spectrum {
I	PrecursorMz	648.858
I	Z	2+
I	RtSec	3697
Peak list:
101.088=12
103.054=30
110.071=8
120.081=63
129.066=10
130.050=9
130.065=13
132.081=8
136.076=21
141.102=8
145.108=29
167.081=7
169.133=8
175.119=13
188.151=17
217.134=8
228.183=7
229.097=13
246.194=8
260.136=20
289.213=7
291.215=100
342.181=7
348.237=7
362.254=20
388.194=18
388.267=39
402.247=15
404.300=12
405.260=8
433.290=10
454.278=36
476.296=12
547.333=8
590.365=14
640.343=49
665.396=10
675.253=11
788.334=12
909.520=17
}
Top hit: [iTRAQ4plex]-DQPFTILYR (confidence 0.99)
Modifications: an iTRAQ 4-plex tag on the N-terminus
Molecular formula: C58[13C]3H93N14[15N]O16
Theoretical neutral mass: 1295.6996 Da
Share of listed intensity explained: 33%
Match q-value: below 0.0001
Protein's organism: Homo sapiens
Assignments: {"175.119": "y1", "665.396": "y5", "909.520": "y7", "260.136": "b1", "388.194": "b2", "640.343": "precursor-NH3^2", "120.081": "imm F", "136.076": "imm Y", "145.108": "tag ion"}

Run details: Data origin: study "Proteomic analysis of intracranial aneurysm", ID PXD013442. The specimen is from Homo sapiens. Sample conditions: material: brain vessel tissue; groups in itraq mix: control and three intracranial aneurysm subgroups (pooled). Digested with trypsin. Spectra from LTQ Orbitrap, fragmentation method HCD.